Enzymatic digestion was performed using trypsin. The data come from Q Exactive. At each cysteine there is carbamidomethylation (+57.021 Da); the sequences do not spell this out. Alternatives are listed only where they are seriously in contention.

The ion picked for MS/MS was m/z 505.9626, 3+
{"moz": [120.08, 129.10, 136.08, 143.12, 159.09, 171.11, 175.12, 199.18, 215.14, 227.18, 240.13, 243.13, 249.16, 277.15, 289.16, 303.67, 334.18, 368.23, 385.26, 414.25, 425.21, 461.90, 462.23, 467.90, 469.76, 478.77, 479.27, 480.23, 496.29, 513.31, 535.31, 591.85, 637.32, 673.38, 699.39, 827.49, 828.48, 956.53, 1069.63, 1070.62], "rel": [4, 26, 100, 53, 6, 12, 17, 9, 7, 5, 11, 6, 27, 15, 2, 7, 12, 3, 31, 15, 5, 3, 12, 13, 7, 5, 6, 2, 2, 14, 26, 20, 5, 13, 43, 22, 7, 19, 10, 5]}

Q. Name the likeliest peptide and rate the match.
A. GLYLLEKWQPIR
Confidence: secure

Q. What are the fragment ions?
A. 136.08 imm Y | 143.12 a2 | 699.39 y5 | 385.26 y3 | 249.16 internal LY-28 | 535.31 y8^2+ | 827.49 y6 | 591.85 y9^2+ | 956.53 y7 | 175.12 y1 | 414.25 y6^2+ | 277.15 internal LY | 513.31 y4 | 673.38 y10^2+ | 334.18 b3 | 171.11 b2 | 199.18 internal LL-28 | 215.14 internal LE-28 | 469.76 y7-18^2+ | 159.09 imm W | 243.13 internal LE | 227.18 internal LL | 478.77 y7^2+ | 368.23 y3-17 | 496.29 y4-17